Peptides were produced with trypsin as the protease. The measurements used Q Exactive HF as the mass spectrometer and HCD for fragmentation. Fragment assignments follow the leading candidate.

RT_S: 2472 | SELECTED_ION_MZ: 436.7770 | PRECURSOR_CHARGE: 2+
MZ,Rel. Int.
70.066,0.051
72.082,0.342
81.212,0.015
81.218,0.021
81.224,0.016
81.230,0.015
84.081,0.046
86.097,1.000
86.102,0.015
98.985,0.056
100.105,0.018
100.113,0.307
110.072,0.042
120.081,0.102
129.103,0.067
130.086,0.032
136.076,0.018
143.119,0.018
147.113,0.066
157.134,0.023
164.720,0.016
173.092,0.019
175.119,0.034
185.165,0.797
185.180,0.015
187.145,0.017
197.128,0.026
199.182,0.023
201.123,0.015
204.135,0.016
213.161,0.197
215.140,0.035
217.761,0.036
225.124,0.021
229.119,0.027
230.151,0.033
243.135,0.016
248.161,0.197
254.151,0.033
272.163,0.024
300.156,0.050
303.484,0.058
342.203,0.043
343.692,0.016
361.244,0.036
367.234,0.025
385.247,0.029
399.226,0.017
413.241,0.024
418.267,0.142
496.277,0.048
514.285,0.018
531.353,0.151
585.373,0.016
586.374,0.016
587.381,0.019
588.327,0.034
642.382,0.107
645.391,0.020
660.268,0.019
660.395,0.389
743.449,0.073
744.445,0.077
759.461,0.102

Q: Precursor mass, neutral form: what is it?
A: The m/z less the proton mass (1.00728), all multiplied by 2, is 871.539 Da.

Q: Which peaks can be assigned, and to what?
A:
147.113: y(1)
248.161: y(2)
361.244: y(3)
418.267: y(4)
531.353: y(5)
660.395: y(6)
759.461: y(7)
213.161: b(2)
342.203: b(3)
129.103: y(1)-H2O
130.086: y(1)-NH3
230.151: y(2)-H2O
201.123: y(4)-NH3^2+
642.382: y(6)-H2O
185.165: a(2)
187.145: LT-CO internal
197.128: LT-H2O internal
215.140: LT internal
225.124: EL-H2O internal
229.119: VE internal
243.135: EL internal
254.151: GLT-H2O internal
272.163: GLT internal
300.156: ELG internal
385.247: LGLT internal
399.226: VELG internal
413.241: ELGL internal
72.082: V immonium
84.081: K-NH3 immonium
86.097: L/I immonium

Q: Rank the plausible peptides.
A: LVELGLTK
Confidence in the match: 0.99

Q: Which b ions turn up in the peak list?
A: b2 and b3.

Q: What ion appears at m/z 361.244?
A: The identity of the m/z 361.244 peak is y(3): the last 3 residues (LTK), charge 1+.